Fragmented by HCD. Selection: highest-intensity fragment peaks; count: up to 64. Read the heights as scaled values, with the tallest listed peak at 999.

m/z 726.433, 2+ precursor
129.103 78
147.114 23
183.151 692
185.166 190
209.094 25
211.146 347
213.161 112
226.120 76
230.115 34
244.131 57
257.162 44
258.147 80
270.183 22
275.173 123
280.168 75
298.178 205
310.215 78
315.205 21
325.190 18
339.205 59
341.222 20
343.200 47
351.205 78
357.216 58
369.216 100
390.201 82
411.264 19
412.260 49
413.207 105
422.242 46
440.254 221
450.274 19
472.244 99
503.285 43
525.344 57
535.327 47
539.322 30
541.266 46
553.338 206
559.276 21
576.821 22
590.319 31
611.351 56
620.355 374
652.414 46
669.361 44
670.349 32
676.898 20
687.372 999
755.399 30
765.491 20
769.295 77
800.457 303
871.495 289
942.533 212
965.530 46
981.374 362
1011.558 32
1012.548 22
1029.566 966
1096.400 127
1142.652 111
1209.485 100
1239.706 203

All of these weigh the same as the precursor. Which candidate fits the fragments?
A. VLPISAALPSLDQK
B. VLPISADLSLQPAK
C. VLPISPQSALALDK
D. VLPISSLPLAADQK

Answer: A
Per candidate, the matched b and y ions number 18 for A, 11 for B, 9 for C and 11 for D.

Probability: 99%
Fragment matches: [(147.114, "y1"), (275.173, "y2"), (390.201, "y3"), (503.285, "y4"), (590.319, "y5"), (687.372, "y6"), (800.457, "y7"), (871.495, "y8"), (942.533, "y9"), (1029.566, "y10"), (1142.652, "y11"), (1239.706, "y12"), (620.355, "y12^2+"), (676.898, "y13^2+"), (213.161, "b2"), (310.215, "b3"), (652.414, "b7"), (765.491, "b8"), (129.103, "y1-H2O"), (257.162, "y2-H2O"), (258.147, "y2-NH3"), (669.361, "y6-H2O"), (670.349, "y6-NH3"), (1011.558, "y10-H2O"), (1012.548, "y10-NH3"), (611.351, "y12-H2O^2+"), (185.166, "a2"), (183.151, "internal-LP-CO"), (211.146, "internal-LP"), (230.115, "internal-SAA"), (280.168, "internal-PIS-H2O"), (298.178, "internal-PIS"), (343.200, "internal-ISAA"), (369.216, "internal-PISA"), (411.264, "internal-LPIS"), (413.207, "internal-PSLD"), (440.254, "internal-PISAA"), (541.266, "internal-PSLDQ"), (553.338, "internal-PISAAL")]